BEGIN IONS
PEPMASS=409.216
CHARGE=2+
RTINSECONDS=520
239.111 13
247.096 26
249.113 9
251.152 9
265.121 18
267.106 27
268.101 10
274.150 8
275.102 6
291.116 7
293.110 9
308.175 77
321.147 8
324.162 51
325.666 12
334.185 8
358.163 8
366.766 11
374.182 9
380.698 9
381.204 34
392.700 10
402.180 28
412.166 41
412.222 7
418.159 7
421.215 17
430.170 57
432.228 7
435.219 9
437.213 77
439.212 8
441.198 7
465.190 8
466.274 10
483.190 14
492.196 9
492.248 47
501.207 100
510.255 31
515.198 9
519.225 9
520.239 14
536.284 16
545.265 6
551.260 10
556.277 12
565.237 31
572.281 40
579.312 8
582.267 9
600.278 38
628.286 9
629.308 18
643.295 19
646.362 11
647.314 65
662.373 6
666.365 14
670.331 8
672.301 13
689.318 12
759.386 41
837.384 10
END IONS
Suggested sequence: GLHEYAK, probability 95%
Elemental formula: C37H56N10O11
Share of listed intensity explained: 48%
Cleavages seen: 5 of 6
Protein: Glycosyl-hydrolase 97 C-terminal, oligomerisation (SAMN05444388_101545, A0A1M5GSK7)
Position in protein: 399-405
Neutral mass: 816.417 Da
Fragment matches: 501.21 is int(HEYA), 308.18 is b3, 437.21 is b4, 647.31 is y5, 430.17 is int(HEY), 324.16 is y5 2+, 492.25 is y4-H2O, 572.28 is a5, 600.28 is b5, 510.26 is y4, 629.31 is y5-H2O, 380.70 is y6 2+, 582.27 is b5-H2O

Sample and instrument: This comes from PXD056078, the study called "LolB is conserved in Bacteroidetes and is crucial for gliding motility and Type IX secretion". In terms of species, the sample is from Flavobacterium johnsoniae. Cleaved with trypsin. Instrument for these spectra: timsTOF Pro.